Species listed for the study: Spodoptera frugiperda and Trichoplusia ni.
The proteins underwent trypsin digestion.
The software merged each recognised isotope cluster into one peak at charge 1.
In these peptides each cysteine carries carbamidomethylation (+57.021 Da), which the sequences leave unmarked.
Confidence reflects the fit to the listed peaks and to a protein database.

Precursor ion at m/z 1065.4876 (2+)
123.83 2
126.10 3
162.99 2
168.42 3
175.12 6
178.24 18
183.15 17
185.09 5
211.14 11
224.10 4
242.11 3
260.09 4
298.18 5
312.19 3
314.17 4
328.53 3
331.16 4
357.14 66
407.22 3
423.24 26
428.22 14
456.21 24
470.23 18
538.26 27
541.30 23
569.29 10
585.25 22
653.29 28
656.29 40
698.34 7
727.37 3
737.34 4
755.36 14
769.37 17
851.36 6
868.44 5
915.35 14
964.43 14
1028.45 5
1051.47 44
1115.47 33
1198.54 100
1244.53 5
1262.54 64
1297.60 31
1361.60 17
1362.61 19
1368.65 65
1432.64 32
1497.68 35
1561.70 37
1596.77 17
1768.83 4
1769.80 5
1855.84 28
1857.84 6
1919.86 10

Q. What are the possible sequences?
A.
* LPSGDVEAVFSLM[Oxidation]DDDFTR 99%

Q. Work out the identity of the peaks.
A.
* 175.12 = y1
* 423.24 = y3
* 538.26 = y4
* 653.29 = y5
* 915.35 = y7
* 1028.45 = y8
* 1115.47 = y9
* 1262.54 = y10
* 1361.60 = y11
* 1432.64 = y12
* 1561.70 = y13
* 1919.86 = y17
* 211.14 = b2
* 298.18 = b3
* 470.23 = b5
* 569.29 = b6
* 698.34 = b7
* 769.37 = b8
* 868.44 = b9
* 851.36 = y7-CH4SO
* 964.43 = y8-CH4SO
* 1051.47 = y9-CH4SO
* 1198.54 = y10-CH4SO
* 1244.53 = y10-H2O
* 1368.65 = y12-CH4SO
* 1497.68 = y13-CH4SO
* 1855.84 = y17-CH4SO
* 183.15 = a2
* 541.30 = a6
* 224.10 = PSG-H2O internal
* 242.11 = PSG internal
* 260.09 = SGD internal
* 357.14 = PSGD internal
* 456.21 = PSGDV internal
* 585.25 = PSGDVE internal
* 1362.61 = y11 iso1

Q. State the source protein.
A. glucose-6-phosphate 1-epimerase (LOC118272090, A0A9R0D8N2, Spodoptera frugiperda), residues 88 to 106; number of other genes with the same peptide: 2.

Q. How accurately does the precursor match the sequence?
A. Calculation gives m/z 1065.4884, hence an error of -0.8 ppm.

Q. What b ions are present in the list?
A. b2, b3, b5, b6, b7, b8 and b9.

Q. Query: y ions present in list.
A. y1, y3, y4, y5, y7, y8, y9, y10, y11, y12, y13 and y17.